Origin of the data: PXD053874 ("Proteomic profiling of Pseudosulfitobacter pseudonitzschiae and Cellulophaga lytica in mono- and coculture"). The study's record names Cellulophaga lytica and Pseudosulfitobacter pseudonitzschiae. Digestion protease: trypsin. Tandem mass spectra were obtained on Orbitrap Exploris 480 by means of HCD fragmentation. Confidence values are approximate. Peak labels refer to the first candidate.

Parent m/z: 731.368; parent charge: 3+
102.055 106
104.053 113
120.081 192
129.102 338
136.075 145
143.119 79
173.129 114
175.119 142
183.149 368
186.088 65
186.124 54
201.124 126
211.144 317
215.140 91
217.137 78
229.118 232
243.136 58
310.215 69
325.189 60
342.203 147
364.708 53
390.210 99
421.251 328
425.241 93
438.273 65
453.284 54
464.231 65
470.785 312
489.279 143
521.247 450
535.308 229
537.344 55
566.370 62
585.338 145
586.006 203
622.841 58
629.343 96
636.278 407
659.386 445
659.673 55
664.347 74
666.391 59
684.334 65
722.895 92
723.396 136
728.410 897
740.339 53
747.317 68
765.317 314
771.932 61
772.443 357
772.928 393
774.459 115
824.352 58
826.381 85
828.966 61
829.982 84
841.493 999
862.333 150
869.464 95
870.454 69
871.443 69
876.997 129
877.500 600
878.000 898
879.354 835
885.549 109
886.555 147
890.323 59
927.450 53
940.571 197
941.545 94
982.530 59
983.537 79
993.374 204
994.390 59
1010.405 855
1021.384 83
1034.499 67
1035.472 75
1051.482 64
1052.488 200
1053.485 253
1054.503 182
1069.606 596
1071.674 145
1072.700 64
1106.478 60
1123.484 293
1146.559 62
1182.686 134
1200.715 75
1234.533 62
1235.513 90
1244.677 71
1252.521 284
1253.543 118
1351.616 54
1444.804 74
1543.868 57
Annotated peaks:
841.493 → b9
728.410 → b8
1010.405 → y9
879.354 → y8
1069.606 → b11
521.247 → y5
636.278 → y6
421.251 → b9²⁺
765.317 → y7
470.785 → b10²⁺
1123.484 → y10
1252.521 → y11
229.118 → internal-VE
535.308 → b11²⁺
993.374 → y9-NH3
940.571 → b10
120.081 → imm F
862.333 → y8-NH3
342.203 → internal-IVE
175.119 → y1
1182.686 → b12
201.124 → internal-VE-CO
104.053 → imm M
102.055 → imm E
629.343 → b7
215.140 → internal-EI-CO
1235.513 → y11-NH3
747.317 → y7-H2O
438.273 → internal-PAGVI
464.231 → y4
1234.533 → y11-H2O
325.189 → internal-PAGV
1106.478 → y10-NH3
243.136 → internal-EI
537.344 → internal-PAGVIV
1351.616 → y12
364.708 → b8²⁺
Proposed peptide: AGFKPAGVIVEIMNEDGSMAR
Certainty: high, 99%
Chemical formula: C94H154N26O30S2
Explained intensity: 52%
From protein: 3,4-dihydroxy-2-butanone 4-phosphate synthase (ribB, F0RDB2)
Species: Cellulophaga lytica
Cleavage: one end was not made by the enzyme